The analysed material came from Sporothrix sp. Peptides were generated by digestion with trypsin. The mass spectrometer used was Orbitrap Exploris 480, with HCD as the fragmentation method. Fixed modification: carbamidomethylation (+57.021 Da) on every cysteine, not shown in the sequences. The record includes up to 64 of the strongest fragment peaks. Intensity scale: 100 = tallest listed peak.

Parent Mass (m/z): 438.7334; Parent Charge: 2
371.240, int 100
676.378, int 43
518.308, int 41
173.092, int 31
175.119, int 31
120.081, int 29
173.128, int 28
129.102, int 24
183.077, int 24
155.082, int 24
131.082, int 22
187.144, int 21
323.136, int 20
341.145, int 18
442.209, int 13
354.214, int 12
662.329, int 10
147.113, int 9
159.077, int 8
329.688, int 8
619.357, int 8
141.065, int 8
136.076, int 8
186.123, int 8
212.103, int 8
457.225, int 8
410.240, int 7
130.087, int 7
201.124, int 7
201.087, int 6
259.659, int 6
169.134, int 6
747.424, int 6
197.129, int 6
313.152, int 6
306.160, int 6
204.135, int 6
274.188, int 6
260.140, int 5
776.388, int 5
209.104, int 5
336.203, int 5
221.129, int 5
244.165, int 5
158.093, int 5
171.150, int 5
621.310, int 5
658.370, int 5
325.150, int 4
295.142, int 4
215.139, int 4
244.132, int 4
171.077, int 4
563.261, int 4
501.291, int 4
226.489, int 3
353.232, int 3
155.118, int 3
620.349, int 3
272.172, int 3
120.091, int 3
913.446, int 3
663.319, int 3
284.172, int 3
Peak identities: 175.119 is y(1); 274.188 is y(2); 371.240 is y(3); 518.308 is y(4); 259.659 is y(4)(2+); 619.357 is y(5); 676.378 is y(6); 201.087 is b(2); 158.093 is y(1)-NH3; 353.232 is y(3)-H2O; 354.214 is y(3)-NH3; 658.370 is y(6)-H2O; 329.688 is y(6)-H2O(2+); 183.077 is b(2)-H2O; 341.145 is b(4)-H2O; 173.092 is a(2); 131.082 is internal GT-CO; 141.065 is internal GT-H2O; 159.077 is internal GT; 169.134 is internal PV-CO; 197.129 is internal PV; 120.081 is immonium F
Potential peptides:
1. EAGTFPVR (confident, 99%)
Elemental formula: C39H61N11O12 | Calculated monoisotopic mass: 875.4501 Da | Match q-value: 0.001 | Precursor neutral mass: 875.452 Da | Order not fixed by the main ion series: E1-A2